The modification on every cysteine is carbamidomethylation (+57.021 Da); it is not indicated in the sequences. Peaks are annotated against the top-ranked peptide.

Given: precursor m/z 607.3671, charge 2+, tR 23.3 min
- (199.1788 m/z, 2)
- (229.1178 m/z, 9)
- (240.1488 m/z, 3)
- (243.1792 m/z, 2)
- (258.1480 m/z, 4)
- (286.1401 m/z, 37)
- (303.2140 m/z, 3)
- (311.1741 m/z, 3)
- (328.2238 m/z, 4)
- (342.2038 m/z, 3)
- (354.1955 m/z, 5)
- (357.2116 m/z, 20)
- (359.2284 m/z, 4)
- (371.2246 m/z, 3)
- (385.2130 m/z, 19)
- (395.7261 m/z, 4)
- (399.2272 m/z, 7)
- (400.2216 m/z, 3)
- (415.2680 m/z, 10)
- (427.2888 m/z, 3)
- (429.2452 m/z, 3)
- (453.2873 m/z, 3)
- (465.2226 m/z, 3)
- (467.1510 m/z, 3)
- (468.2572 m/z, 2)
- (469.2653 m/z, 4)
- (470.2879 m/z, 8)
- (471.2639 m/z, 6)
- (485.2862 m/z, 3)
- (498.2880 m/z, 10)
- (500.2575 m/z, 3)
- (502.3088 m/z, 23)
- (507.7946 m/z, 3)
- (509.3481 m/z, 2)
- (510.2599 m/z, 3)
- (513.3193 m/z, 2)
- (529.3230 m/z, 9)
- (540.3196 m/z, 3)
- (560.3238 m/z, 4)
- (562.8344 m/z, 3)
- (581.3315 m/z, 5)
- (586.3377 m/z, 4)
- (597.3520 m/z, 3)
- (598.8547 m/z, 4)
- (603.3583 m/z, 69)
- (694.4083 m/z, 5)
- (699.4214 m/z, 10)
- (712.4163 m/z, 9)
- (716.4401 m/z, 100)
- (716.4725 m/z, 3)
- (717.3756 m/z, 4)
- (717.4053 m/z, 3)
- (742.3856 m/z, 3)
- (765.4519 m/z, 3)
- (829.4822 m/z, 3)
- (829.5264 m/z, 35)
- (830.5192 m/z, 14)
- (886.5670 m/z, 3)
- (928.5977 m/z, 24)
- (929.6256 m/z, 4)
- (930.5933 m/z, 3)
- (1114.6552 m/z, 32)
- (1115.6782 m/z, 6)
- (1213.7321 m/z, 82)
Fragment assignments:
| m/z | ion |
|---|---|
| 303.2140 | y(2) +KR |
| 502.3088 | y(4) +AQ |
| 603.3583 | y(5) +T |
| 716.4401 | y(6) +I |
| 829.5264 | y(7) +I |
| 415.2680 | y(7)^2+ |
| 928.5977 | y(8) +V |
| 529.3230 | y(9)^2+ +E |
| 1114.6552 | y(10) +G |
| 286.1401 | b(3) +VGE |
| 385.2130 | b(4) +V |
| 498.2880 | b(5) +I |
| 712.4163 | b(7) +IT |
| 485.2862 | y(4)-NH3 |
| 586.3377 | y(5)-NH3 |
| 699.4214 | y(6)-NH3 |
| 694.4083 | b(7)-H2O |
| 765.4519 | b(8)-H2O |
| 258.1480 | a(3) |
| 357.2116 | a(4) |
| 598.8547 | p-NH3^2+ |
| 1213.7321 | p |
| 229.1178 | internal-EV |
| 328.2238 | internal-IIT |
| 342.2038 | internal-EVI |
| 399.2272 | internal-GEVI |
| 427.2888 | internal-VIIT |
| 429.2452 | internal-TAQK |
Interpretation: VGEVIITAQKR
Confidence: 99%
Other possibilities: none in contention
Molecular formula: C53H96N16O16; Error: +0.5 ppm; Explained intensity: 80%; Backbone bonds with an ion: 8 of 10; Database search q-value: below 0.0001; Organism: Caulobacter vibrioides

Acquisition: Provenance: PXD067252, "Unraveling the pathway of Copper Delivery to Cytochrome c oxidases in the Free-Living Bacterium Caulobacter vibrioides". The analysed material came from Caulobacter vibrioides NA1000. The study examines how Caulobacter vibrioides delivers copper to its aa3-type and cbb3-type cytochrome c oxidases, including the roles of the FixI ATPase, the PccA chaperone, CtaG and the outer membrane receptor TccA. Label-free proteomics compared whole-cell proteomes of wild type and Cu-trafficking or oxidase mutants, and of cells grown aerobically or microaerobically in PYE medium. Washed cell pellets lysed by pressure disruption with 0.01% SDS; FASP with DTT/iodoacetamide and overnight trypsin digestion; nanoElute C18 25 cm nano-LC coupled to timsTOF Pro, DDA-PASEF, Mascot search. Conditions of this sample: strain: NA1000; material: whole cells. Digest: trypsin. Instrument = timsTOF Pro.